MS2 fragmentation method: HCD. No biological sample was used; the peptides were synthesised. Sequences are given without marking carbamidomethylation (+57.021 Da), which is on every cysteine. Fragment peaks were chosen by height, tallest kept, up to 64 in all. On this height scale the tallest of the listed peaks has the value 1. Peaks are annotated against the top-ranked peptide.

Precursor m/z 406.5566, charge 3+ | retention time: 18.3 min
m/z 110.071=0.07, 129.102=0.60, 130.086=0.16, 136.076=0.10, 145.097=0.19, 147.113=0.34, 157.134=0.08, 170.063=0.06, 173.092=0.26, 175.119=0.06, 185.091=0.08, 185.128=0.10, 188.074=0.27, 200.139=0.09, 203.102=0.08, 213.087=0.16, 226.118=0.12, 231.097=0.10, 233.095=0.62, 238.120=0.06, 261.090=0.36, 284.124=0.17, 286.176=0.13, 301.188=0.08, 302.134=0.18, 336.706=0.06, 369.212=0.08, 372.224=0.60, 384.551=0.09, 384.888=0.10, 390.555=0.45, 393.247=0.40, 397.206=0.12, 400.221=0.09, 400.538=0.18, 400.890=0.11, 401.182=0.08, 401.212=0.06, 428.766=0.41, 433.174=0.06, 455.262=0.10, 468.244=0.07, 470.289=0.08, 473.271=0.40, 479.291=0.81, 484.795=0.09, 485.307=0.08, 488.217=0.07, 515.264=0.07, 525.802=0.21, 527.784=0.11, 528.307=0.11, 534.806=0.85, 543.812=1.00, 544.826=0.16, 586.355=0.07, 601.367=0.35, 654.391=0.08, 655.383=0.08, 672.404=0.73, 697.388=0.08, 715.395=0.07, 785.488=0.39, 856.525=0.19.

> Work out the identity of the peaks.
y1 147.11
y3 372.22
y4 473.27
y5 601.37
y5^2 301.19
y6 672.40
y6^2 336.71
y7 785.49
y7^2 393.25
y8 856.53
y8^2 428.77
y9^2 479.29
y10^2 543.81
b2 261.09
b4 433.17
y1-H2O 129.10
y1-NH3 130.09
y4-H2O 455.26
y6-H2O 654.39
y6-NH3 655.38
y9-H2O^2 470.29
y10-H2O^2 534.81
a2 233.10
int(TA-CO) 145.10
int(AL-CO) 157.13
int(TA) 173.09
int(AL) 185.13
int(AK) 200.14
int(ET-CO) 203.10
int(ET-H2O) 213.09
int(PQ) 226.12
int(ET) 231.10
int(ETA-H2O) 284.12
int(TAL) 286.18
int(ETA) 302.13

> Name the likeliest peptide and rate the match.
METALAKTPQK (confident, 99%)

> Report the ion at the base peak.
Identity of m/z 543.812: y10^2 - the last 10 residues (ETALAKTPQK), charge 2+.

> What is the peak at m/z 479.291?
The ion at m/z 479.291 is y9^2, corresponding to the last 9 residues (TALAKTPQK), charge 2+.

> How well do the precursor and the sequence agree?
m/z calculated: 406.5568. Resulting error: -0.5 ppm.

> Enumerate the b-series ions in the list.
b2 and b4.